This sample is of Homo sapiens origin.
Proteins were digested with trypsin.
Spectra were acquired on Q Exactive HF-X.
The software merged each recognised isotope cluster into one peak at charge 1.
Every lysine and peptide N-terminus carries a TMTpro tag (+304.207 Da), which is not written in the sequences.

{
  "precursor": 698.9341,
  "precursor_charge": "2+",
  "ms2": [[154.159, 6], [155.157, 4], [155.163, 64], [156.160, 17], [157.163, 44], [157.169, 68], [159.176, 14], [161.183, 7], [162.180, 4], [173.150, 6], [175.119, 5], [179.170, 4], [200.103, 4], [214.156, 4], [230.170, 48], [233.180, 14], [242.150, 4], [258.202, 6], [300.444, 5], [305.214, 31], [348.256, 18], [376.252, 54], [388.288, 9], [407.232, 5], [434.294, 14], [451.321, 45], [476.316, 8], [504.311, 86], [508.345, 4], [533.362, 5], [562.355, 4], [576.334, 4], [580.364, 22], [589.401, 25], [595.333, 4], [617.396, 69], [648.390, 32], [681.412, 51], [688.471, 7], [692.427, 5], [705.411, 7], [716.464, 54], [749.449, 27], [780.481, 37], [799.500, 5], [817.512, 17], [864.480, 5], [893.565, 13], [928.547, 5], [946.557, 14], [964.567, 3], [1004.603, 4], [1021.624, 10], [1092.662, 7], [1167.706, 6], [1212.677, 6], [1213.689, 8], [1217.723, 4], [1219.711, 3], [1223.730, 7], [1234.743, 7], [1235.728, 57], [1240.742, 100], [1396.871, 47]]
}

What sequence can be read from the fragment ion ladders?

A precursor at m/z 698.9341 with charge 2+ means a neutral mass of 1395.854 Da.

y ladder, starting at 19.018 for water plus a proton, read from the C-terminus:
y1 451.321: +432.303 = K(+304.21)
y2 580.364: +129.043 = E
y3 681.412: +101.048 = T
y4 780.481: +99.069 = V
y5 893.565: +113.084 = L/I
y6 1021.624: +128.059 = Q
Between the last y ion and the whole peptide (MH+): 375.24 = A with the terminal +304.21

The b ladder begins at 1.007 (a proton) and is read from the N-terminus:
b1 376.252: +375.245 = A with the terminal +304.21
b2 504.311: +128.059 = Q
b3 617.396: +113.085 = L/I
b4 716.464: +99.068 = V
b5 817.512: +101.048 = T
b6 946.557: +129.045 = E
Delta (MH+ - H2O - last b): 432.29 = K(+304.21)

The assignment is AQIVTEK, and calculation gives its mass as 1395.858 Da. These steps cannot tell L from I.

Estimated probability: 0.99
Explained peaks: {"QI-CO internal": 214.16, "QI internal": 242.15, "tag ion": 305.21, "a1": 348.26, "b1": 376.25, "y1-NH3": 434.29, "y1": 451.32, "a2": 476.32, "b2": 504.31, "y2-H2O": 562.36, "y2": 580.36, "a3": 589.40, "b3": 617.40, "y3": 681.41, "a4": 688.47, "b4": 716.46, "y4": 780.48, "b5-H2O": 799.50, "b5": 817.51, "y5": 893.57, "b6-H2O": 928.55, "b6": 946.56, "y6-NH3": 1004.60, "y6": 1021.62, "prec": 1396.87}